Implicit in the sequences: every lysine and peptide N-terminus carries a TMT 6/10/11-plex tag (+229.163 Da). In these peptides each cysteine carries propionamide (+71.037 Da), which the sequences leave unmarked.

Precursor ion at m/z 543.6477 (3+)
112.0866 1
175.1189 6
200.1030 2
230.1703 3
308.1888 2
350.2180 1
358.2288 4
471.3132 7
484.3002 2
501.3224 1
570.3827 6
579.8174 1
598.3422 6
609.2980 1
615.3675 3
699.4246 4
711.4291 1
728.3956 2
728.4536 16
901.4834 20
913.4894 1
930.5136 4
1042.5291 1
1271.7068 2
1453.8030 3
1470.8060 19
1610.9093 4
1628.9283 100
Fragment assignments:
ion	m/z
p	1628.93
b6	901.48
y6	728.45
b2	471.31
y5-17	598.34
y1	175.12
b3	570.38
b4	699.42
b1	358.23
y8	930.51
y5	615.37
tag ion	230.17
y4-17	484.30
y11	1271.71
y5^2	308.19
immonium R-17	112.09
y8-17	913.49
y9-17	1042.53
y6-17	711.43
y4	501.32
y10^2	579.82
Top hit: QLVESDINGLRR
Chance of being right: 0.65
Other contenders: QLVESDLNGLRR, probability 0.30
These differ only by I and L, which have the same mass.
Precursor neutral mass: 1627.921 Da

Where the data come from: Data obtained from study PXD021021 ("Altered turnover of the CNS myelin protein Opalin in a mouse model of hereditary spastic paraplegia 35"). Material from Mus musculus was analysed. Sample conditions: material: brain myelin; mixed conditions: wild type and FA2H knockout at 6, 13 and 17 months. The proteins were cleaved with trypsin. Mass spectrometer: LTQ Orbitrap Velos. Fragment m/z values are singly charged equivalents where a charge could be assigned, and as recorded otherwise.